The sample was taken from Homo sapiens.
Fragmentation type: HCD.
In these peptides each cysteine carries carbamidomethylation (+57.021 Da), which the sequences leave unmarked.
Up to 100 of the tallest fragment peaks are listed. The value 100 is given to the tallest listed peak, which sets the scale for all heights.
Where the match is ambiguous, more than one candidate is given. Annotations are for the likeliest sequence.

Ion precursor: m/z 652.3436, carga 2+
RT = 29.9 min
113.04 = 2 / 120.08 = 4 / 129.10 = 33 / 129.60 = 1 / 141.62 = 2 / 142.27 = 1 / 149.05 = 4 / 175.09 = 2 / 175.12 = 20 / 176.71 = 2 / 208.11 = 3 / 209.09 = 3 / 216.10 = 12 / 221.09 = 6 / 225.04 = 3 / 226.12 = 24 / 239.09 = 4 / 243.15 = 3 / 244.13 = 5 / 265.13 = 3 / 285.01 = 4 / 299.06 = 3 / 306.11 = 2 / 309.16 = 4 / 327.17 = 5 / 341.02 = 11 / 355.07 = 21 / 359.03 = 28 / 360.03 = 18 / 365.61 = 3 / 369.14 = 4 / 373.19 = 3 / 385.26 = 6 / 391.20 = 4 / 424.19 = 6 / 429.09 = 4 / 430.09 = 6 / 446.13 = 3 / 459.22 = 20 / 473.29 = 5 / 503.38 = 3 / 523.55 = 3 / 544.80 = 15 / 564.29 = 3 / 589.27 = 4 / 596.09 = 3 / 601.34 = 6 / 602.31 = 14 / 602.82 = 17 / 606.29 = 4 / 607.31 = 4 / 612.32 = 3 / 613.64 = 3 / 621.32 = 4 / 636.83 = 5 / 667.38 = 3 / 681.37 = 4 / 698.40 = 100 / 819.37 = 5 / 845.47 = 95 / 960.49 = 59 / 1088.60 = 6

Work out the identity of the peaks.
- 175.12: y1 +R
- 473.29: y4 +NAI
- 601.34: y5 +Q
- 698.40: y6 +P
- 845.47: y7 +F
- 960.49: y8 +D
- 1088.60: y9 +K
- 544.80: y9²⁺
- 216.10: b2 +TN
- 459.22: b4 +KD
- 606.29: b5 +F
- 681.37: y6-NH3
- 327.17: b3-NH3
- 589.27: b5-NH3
- 226.12: internal PQ
- 243.15: internal NK
- 244.13: internal KD
- 391.20: internal KDF
- 120.08: Imm-F

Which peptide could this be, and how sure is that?
TNKDFPQNAIR [0.99]

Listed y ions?
y1, y4, y5, y6, y7, y8 and y9.